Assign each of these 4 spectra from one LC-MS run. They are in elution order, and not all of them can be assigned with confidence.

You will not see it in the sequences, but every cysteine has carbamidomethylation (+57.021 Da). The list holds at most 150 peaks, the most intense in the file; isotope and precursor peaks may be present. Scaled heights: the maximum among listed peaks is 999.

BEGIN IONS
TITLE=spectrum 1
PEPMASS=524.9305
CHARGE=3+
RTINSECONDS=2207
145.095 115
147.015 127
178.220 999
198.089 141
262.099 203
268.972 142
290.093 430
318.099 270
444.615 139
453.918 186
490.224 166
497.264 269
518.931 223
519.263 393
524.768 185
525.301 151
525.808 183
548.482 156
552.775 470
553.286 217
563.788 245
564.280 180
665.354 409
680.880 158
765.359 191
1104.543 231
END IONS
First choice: QDPKPK[+114.0429]FQEGER (good)
Molecular formula: C67H105N21O23
Calculated monoisotopic mass: 1571.7692 Da
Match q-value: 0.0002
Neutral mass: 1571.770 Da
Explained peaks:
y4	490.224
prec-H2O 3+	518.931
prec-NH3 3+	519.263
y8 2+	552.775
y10 2+	665.354
y6	765.359
y8	1104.543

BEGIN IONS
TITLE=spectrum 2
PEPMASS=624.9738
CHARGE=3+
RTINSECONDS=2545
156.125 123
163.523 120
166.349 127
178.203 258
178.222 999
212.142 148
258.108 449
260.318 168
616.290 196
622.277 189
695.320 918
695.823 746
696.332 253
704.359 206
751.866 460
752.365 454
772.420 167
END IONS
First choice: AGELIGTCK[+114.0429]GHQCSLK (tentative) or AGELIGTCKGHQCSLK[+114.0429] (speculative)
Neutral mass: 1871.900 Da
Explained peaks under the best match:
b3	258.108
y9 2+	616.290
y11 2+	695.320
y11 2+ 13C	695.823
y12 2+	751.866
y12 2+ 13C	752.365

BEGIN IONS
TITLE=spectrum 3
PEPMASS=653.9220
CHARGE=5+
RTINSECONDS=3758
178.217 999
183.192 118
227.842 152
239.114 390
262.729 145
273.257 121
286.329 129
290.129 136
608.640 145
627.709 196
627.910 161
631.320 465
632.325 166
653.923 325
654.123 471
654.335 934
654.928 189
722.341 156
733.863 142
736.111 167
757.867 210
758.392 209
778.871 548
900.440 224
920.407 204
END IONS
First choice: THSPSSK[+114.0429]DEQSIGLKDSLLAHSSDPVEMR (speculative) or THSPSSKDEQSIGLK[+114.0429]DSLLAHSSDPVEMR (speculative)
Neutral mass: 3264.574 Da
Explained peaks under the best match:
b2	239.114
b6-H2O 2+	290.129
y5	631.320
y5 13C	632.325
prec 5+	653.923
prec 5+ 13C	654.123
y14 2+	778.871
y8	920.407

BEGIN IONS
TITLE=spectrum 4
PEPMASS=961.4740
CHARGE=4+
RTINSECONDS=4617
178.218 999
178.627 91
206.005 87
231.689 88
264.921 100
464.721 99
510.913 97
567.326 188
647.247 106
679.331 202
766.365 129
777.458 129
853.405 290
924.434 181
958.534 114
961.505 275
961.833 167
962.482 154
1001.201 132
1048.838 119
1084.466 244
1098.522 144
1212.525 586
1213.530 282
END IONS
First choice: DMAGASGGVAAPLPQK[+114.0429]VPPTTAVEATVGACASSSTQSTR (tentative)
Neutral mass: 3841.867 Da
Explained peaks:
internal-PQK[+114.0429]V	567.326
b8	647.247
y6	679.331
y7	766.365
internal-PLPQK[+114.0429]V	777.458
y8	853.405
y9	924.434
y10	1084.466
b13	1098.522
y12	1212.525
y12 13C	1213.530

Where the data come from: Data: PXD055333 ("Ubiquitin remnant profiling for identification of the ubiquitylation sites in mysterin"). Source organism: Homo sapiens. Experimental condition: strain: HEK293T; material: cells; extract: K-ε-GG ubiquitin remnant peptide enrichment. The sample was digested using trypsin. Setup: Orbitrap Fusion Lumos, HCD.